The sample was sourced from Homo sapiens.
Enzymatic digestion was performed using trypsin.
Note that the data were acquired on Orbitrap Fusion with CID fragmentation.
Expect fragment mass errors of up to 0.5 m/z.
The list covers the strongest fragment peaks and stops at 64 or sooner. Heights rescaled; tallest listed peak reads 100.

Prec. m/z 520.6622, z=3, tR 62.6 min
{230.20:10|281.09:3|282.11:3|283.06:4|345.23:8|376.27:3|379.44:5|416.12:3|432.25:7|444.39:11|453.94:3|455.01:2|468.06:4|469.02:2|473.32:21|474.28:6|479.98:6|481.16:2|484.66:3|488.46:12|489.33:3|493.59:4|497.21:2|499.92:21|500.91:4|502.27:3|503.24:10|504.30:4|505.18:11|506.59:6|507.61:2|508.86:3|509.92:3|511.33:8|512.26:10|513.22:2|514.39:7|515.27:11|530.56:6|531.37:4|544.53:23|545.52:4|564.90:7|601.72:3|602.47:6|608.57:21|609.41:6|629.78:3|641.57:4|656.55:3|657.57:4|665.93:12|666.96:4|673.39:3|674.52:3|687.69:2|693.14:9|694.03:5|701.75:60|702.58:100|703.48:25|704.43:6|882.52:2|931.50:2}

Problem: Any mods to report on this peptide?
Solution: Yes, this peptide has a TMT 6/10/11-plex tag on the N-terminus, a TMT 6/10/11-plex tag on K7 and a TMT 6/10/11-plex tag on K9.

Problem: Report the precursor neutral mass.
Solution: 1558.965 Da, calculated as (m/z − 1.00728) × 3.

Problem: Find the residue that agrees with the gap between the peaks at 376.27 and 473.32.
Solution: The match is proline (P): gap 97.05, residue mass 97.05.

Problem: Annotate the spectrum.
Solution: 345.23 -> b1, 376.27 -> y1, 432.25 -> b2, 444.39 -> y4^2, 473.32 -> y2, 474.28 -> y2 M+1, 479.98 -> y5^2, 503.24 -> a3, 515.27 -> y6^2, 544.53 -> b7^2, 564.90 -> y7^2, 602.47 -> b4, 608.57 -> y8^2, 673.39 -> b5

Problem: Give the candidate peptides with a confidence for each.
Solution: [+229.1629]-DSVAAGK[+229.1629]PK[+229.1629]
Match confidence: 99%

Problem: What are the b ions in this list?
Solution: b1, b2, b4, b5 and b7.

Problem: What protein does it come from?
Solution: Microtubule-associated protein 1B (MAP1B, P46821), residues 769 to 777.

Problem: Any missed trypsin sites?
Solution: It has none.

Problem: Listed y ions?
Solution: y1, y2, y4, y5, y6, y7 and y8.